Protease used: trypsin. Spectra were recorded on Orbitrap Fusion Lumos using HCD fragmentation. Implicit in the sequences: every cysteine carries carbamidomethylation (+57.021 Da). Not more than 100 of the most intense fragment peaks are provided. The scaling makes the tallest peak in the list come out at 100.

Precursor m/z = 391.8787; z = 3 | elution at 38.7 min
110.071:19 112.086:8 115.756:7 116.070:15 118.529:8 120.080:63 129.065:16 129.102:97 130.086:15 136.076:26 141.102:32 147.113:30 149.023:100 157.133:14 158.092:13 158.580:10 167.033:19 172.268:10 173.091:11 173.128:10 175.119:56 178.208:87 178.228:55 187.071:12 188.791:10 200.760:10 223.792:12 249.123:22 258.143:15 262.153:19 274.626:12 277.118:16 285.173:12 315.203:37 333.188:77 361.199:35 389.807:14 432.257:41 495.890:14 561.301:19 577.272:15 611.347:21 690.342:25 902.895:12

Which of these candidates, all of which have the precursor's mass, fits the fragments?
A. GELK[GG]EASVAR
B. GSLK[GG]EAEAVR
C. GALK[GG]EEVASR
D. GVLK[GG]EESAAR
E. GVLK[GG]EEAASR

GALK[GG]EEVASR (C).

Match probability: 99%
Ions assigned:
y3	333.19
y1	175.12
y4	432.26
y6	690.34
y5	561.30
y2	262.15
b2	129.07
internal VAS	258.14
y1-NH3	158.09
immonium R-NH3	112.09